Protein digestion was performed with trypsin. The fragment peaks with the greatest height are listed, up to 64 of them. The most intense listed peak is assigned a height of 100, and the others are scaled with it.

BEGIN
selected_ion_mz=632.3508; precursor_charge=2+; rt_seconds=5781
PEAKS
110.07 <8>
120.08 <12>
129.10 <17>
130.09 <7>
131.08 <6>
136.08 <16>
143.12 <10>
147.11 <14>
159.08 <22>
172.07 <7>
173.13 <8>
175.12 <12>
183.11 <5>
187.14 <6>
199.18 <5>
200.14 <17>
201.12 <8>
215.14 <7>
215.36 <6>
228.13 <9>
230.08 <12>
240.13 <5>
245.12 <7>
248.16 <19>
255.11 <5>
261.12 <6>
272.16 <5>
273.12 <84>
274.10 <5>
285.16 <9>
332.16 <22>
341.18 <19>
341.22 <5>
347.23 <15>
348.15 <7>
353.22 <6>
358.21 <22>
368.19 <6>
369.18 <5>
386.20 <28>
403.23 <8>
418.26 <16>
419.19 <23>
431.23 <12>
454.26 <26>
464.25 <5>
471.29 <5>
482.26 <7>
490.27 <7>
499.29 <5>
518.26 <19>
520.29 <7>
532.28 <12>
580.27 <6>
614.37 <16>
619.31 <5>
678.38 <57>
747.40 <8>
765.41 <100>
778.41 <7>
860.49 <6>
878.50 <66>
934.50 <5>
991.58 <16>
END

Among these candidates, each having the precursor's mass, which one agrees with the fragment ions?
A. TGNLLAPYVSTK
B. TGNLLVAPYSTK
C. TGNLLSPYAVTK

Option C: TGNLLSPYAVTK.

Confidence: 99%
Explained peaks: 129.10: y1-H2O, 130.09: y1-NH3, 131.08: a2, 136.08: immonium Y, 147.11: y1, 159.08: b2, 172.07: int GN, 173.13: int LS-CO, 183.11: int LS-H2O, 200.14: int NL-CO, 201.12: int LS, 228.13: int NL, 245.12: a3, 248.16: y2, 255.11: b3-H2O, 261.12: int PY, 272.16: int AVT, 273.12: b3, 285.16: int GNL, 332.16: int PYA, 341.22: int NLL, 347.23: y3, 348.15: int SPY, 358.21: a4, 368.19: b4-H2O, 369.18: b4-NH3, 386.20: b4, 418.26: y4, 419.19: int SPYA, 431.23: int PYAV, 471.29: a5, 482.26: b5-NH3, 499.29: b5, 532.28: int PYAVT, 678.38: y6, 747.40: y7-H2O, 765.41: y7, 860.49: y8-H2O, 878.50: y8, 991.58: y9